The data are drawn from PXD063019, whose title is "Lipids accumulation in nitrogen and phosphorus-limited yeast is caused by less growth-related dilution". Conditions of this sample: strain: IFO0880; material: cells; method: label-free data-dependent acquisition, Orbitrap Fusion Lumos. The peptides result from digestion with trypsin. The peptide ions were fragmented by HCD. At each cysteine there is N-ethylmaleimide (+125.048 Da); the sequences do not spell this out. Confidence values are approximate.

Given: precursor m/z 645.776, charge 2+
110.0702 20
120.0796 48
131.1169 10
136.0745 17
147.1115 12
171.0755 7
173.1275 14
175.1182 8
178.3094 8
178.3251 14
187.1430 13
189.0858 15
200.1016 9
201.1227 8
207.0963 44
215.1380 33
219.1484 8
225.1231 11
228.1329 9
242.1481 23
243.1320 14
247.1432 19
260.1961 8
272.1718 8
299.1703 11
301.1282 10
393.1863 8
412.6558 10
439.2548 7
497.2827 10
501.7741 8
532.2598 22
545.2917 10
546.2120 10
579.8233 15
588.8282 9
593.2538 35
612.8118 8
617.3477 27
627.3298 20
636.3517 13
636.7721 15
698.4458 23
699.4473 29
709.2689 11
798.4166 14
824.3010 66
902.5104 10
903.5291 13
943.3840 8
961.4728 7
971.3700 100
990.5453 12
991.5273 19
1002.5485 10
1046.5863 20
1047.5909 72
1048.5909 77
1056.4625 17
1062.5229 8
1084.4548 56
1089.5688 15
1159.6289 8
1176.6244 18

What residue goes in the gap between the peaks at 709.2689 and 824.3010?
Subtraction gives 115.0321, which matches the residue mass of aspartate (D) (115.0269).

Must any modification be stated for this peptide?
No reportable modification.

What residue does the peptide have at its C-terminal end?
Serine, symbol S.

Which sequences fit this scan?
HYNMYDFLTS
Conf.: confident, 99%
Close rivals: none found

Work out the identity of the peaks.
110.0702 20 imm H
120.0796 48 imm F
131.1169 10 ?
136.0745 17 imm Y
147.1115 12 ?
171.0755 7 ?
173.1275 14 ?
175.1182 8 ?
178.3094 8 ?
178.3251 14 ?
187.1430 13 ?
189.0858 15 y(2)-H2O+
200.1016 9 ?
201.1227 8 ?
207.0963 44 y(2)+
215.1380 33 ?
219.1484 8 ?
225.1231 11 ?
228.1329 9 ?
242.1481 23 ?
243.1320 14 ?
247.1432 19 ?
260.1961 8 ?
272.1718 8 ?
299.1703 11 ?
301.1282 10 b(2)+
393.1863 8 ?
412.6558 10 b(6)++
439.2548 7 ?
497.2827 10 ?
501.7741 8 ?
532.2598 22 ?
545.2917 10 ?
546.2120 10 b(4)+
579.8233 15 ?
588.8282 9 ?
593.2538 35 b(9)++
612.8118 8 ?
617.3477 27 ?
627.3298 20 ?
636.3517 13 ?
636.7721 15 prec-H2O++
698.4458 23 ?
699.4473 29 ?
709.2689 11 b(5)+
798.4166 14 ?
824.3010 66 b(6)+
902.5104 10 ?
903.5291 13 ?
943.3840 8 ?
961.4728 7 ?
971.3700 100 b(7)+
990.5453 12 ?
991.5273 19 ?
1002.5485 10 ?
1046.5863 20 ?
1047.5909 72 ?
1048.5909 77 ?
1056.4625 17 a(8)+
1062.5229 8 ?
1084.4548 56 b(8)+
1089.5688 15 ?
1159.6289 8 ?
1176.6244 18 ?